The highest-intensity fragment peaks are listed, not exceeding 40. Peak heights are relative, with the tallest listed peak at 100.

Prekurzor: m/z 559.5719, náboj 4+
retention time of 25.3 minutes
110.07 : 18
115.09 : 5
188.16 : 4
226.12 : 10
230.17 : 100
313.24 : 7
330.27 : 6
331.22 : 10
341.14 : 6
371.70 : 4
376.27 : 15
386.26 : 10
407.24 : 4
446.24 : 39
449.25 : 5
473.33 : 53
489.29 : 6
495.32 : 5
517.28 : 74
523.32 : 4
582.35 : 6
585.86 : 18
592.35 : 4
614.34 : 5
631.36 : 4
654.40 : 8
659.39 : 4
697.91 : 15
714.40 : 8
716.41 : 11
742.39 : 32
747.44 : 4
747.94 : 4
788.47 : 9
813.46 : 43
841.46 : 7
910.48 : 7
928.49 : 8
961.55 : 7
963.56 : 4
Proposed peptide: [TMT6plex]-TDAPQVSHK[TMT6plex]PGGEPK[TMT6plex]
Assignment confidence: near certain
Close rivals: -
Modifications: a TMT 6/10/11-plex tag on the N-terminus, a TMT 6/10/11-plex tag on K9 and a TMT 6/10/11-plex tag on K15; Monoisotopic mass: 2234.2628 Da; Share of listed intensity explained: 88%; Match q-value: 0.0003; Precursor neutral mass: 2234.258 Da; Specificity: one end was not made by the enzyme
Assigned peaks: 110.07: immonium H; 226.12: internal-PQ; 230.17: tag ion; 331.22: b(1); 341.14: internal-PGGE; 376.27: y(1); 407.24: y(6)^2; 446.24: b(2); 473.33: y(2); 489.29: a(3); 495.32: internal-HK[TMT6plex]; 517.28: b(3); 582.35: internal-SHK[TMT6plex]; 585.86: y(7)^2; 614.34: b(4); 654.40: y(8)^2; 659.39: y(4); 697.91: y(9)^2; 714.40: a(5); 716.41: y(5); 742.39: b(5); 747.44: y(10)^2; 747.94: y(10)^2 isotope; 813.46: y(6); 841.46: b(6); 910.48: b(7)-H2O; 928.49: b(7)

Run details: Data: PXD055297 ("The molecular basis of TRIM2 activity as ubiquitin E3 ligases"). Species listed for the study: Homo sapiens and Mus musculus. Sample conditions: method: TMT isobaric labelling, high pH reversed-phase fractionation, nanoLC-MS/MS DDA; fraction: fraction 11. Protease for the digest: trypsin. Fragmented using HCD.